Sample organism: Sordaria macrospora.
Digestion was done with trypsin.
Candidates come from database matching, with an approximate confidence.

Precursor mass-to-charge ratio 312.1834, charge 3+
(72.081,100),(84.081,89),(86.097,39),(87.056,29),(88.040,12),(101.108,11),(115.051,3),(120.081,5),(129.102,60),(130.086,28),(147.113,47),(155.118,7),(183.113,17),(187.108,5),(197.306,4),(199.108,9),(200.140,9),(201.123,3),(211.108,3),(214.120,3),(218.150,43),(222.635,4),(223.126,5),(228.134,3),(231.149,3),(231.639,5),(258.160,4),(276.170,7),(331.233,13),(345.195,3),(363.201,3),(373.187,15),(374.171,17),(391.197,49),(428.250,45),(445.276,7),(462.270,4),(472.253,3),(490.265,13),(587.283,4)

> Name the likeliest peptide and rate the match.
KFDVNLAK
Reliability: 0.99

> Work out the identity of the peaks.
72.081 imm(V)
84.081 imm(K-NH3)
86.097 imm(L/I)
87.056 imm(N)
88.040 imm(D)
101.108 a1
120.081 imm(F)
129.102 y1-H2O
130.086 y1-NH3
147.113 y1
200.140 y2-H2O
201.123 y2-NH3
214.120 int(VN)
218.150 y2
228.134 int(NL)
258.160 b2-H2O
276.170 b2
331.233 y3
363.201 a3
373.187 b3-H2O
374.171 b3-NH3
391.197 b3
428.250 y4-NH3
445.276 y4
462.270 a4
472.253 b4-H2O
490.265 b4
587.283 b5-NH3